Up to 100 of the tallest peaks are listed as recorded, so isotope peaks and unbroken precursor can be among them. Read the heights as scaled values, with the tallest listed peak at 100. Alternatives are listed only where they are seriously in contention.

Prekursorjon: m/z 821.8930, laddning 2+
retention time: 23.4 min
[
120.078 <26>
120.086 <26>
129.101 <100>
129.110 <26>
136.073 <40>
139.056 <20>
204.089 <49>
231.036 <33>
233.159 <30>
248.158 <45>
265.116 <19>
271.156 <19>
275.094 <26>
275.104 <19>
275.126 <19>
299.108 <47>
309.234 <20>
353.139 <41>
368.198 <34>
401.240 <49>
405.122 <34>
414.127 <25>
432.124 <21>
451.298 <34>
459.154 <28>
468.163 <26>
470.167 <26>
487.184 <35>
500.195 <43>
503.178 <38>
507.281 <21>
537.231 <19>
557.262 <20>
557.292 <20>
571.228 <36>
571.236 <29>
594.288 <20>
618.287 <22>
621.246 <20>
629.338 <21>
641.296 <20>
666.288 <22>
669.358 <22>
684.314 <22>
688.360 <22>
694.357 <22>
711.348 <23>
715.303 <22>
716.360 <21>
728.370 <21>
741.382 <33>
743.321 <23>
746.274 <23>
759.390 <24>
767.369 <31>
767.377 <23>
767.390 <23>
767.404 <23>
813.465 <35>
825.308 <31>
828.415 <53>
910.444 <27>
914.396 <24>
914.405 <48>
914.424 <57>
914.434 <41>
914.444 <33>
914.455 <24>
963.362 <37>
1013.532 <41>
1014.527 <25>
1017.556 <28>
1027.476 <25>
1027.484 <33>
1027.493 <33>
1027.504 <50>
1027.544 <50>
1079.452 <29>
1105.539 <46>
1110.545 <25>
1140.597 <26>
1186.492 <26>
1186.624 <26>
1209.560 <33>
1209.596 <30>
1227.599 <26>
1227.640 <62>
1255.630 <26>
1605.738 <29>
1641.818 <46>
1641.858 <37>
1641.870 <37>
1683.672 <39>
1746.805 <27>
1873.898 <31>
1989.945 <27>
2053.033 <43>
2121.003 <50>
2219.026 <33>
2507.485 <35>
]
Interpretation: ADDNSLLFMETSAKT (confidence 90%)
Modifications: none | Molecular formula: C69H111N17O27S | Calculated mass: 1641.7556 Da | Precursor mass error: +9.6 ppm | Explained intensity: 14% | Bonds covered: 7 of 14
Assigned peaks: 1227.640 y(11), 914.424 y(8), 1027.504 y(9), 248.158 y(2), 503.178 b(5), 767.369 y(7), 1209.596 y(11)-H2O, 120.078 immonium F, 1140.597 y(10), 711.348 b(7)-H2O, 618.287 y(6)-H2O, 507.281 y(5)

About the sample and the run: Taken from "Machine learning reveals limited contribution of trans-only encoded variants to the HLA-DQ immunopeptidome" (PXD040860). Derived from Homo sapiens. Sample conditions: run type: fraction series; strain: IHW09013; material: HLA-homozygous B lymphoblastoid cells; medium: RPMI with 15% fetal bovine serum and sodium pyruvate; extract: HLA-DQ-bound peptides (SPVL3 antibody affinity eluate); fraction: RP-HPLC fraction 22. The experiment did not involve protease digestion of the sample. Instrument for these spectra: TripleTOF 5600.